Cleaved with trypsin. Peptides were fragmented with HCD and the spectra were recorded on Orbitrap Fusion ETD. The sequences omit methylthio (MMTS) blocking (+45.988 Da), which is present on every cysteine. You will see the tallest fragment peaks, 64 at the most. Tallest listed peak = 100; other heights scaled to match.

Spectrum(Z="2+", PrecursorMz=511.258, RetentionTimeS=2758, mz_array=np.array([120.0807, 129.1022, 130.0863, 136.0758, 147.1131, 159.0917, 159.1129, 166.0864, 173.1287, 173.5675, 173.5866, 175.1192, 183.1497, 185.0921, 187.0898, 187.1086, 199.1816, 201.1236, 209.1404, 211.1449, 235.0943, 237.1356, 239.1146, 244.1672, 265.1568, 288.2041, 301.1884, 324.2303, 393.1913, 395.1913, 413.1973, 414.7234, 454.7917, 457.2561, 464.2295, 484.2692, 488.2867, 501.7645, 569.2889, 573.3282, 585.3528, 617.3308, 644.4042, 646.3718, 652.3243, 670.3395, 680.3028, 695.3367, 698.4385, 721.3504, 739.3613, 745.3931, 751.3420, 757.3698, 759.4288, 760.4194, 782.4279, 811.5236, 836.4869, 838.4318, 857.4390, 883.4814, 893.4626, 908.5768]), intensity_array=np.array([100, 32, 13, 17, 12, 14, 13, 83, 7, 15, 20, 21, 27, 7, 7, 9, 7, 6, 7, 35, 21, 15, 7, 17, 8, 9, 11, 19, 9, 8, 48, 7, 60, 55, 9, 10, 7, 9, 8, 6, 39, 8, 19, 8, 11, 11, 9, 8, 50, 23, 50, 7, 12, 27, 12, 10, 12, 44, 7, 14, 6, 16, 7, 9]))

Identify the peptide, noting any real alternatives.
FQHVGTSVF (99%)

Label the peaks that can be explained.
  166.0864 y1
  265.1568 y2
  413.1973 b3
  569.2889 b5
  670.3395 b6
  757.3698 b7
  652.3243 b6-H2O
  739.3613 b7-H2O
  838.4318 b8-H2O
  120.0807 immonium F